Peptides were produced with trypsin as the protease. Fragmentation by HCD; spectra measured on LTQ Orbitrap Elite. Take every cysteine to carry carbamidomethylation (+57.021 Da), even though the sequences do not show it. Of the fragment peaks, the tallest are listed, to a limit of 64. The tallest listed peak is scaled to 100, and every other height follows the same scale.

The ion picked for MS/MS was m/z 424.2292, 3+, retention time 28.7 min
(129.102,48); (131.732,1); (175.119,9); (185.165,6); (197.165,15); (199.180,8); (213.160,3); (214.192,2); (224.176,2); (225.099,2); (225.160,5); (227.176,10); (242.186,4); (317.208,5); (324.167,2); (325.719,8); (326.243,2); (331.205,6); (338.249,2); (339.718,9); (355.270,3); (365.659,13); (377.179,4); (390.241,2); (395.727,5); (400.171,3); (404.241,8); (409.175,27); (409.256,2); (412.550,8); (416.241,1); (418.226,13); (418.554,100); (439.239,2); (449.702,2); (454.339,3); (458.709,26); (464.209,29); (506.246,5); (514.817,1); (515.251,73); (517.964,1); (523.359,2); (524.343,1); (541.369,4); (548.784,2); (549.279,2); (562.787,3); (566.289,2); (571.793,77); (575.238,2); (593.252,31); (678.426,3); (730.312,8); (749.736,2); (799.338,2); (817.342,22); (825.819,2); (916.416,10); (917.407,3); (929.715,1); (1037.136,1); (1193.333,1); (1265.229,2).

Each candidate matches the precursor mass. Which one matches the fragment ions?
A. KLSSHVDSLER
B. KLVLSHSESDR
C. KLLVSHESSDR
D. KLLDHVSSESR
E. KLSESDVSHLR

C, which is KLLVSHESSDR.

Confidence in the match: 99%
Identified fragments: prec-NH3³⁺ (418.554) | y10²⁺ (571.793) | y9²⁺ (515.251) | y5 (593.252) | y4 (464.209) | y7²⁺ (409.175) | y8²⁺ (458.709) | y7 (817.342) | y6²⁺ (365.659) | prec-H2O³⁺ (418.226) | internal LL (227.176) | y8 (916.416) | y1 (175.119) | b6²⁺ (339.718) | y6 (730.312) | b7²⁺ (404.241) | internal LL-CO (199.180) | internal LV-CO (185.165) | b6-NH3²⁺ (331.205) | b7-NH3²⁺ (395.727) | b2-NH3 (225.160) | y9-H2O²⁺ (506.246) | b5 (541.369) | b2 (242.186) | y3 (377.179) | y10-H2O²⁺ (562.787) | internal LV (213.160) | b6 (678.426) | y7-H2O²⁺ (400.171) | b4 (454.339) | b3 (355.270) | b10²⁺ (548.784) | y5-H2O (575.238) | y8-H2O²⁺ (449.702) | b5-H2O (523.359) | a2 (214.192) | internal SH (225.099) | internal LLV (326.243) | internal VSH (324.167) | b8-NH3²⁺ (439.239) | b2-H2O (224.176) | y7-H2O (799.338) | b5-NH3 (524.343)